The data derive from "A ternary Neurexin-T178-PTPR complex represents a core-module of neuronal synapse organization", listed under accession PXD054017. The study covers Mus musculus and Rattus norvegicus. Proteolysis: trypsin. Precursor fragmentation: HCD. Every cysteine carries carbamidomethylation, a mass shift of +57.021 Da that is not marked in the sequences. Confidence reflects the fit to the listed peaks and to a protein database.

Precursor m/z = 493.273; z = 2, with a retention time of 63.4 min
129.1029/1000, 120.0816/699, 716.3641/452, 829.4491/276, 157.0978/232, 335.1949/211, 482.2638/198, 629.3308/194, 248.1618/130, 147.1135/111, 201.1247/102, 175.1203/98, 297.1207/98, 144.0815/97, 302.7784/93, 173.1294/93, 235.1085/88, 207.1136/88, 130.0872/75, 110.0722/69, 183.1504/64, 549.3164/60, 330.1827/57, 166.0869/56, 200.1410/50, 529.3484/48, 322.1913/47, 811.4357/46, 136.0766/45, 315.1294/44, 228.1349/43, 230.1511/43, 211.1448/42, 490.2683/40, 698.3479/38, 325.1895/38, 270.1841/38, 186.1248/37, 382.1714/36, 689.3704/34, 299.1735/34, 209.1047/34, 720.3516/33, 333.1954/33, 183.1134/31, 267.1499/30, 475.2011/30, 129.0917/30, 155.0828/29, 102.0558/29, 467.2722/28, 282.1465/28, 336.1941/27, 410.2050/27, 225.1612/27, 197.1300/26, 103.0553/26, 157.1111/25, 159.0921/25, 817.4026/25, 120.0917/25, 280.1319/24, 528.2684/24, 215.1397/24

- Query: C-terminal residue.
  Lysine (K)

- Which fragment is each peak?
  129.1029 a2; 120.0816 imm F; 716.3641 y6; 829.4491 y7; 157.0978 b2; 335.1949 y3; 482.2638 y4; 629.3308 y5; 248.1618 y2; 147.1135 y1; 201.1247 internal-LS; 173.1294 internal-LS-CO; 235.1085 internal-SF; 207.1136 internal-SF-CO; 130.0872 y1-NH3; 811.4357 y7-H2O; 230.1511 y2-H2O; 698.3479 y6-H2O; 270.1841 b3; 183.1134 internal-LS-H2O

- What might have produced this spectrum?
  GVLSFFSTK
ID confidence: secure, 99%
Likely co-fragmented peptide: AHLLNIPSWNWK (3+, m/z 493.60): 209.1047 b2; 322.1913 b3; 333.1954 y2; 549.3164 b5; 720.3516 y5; 817.4026 y6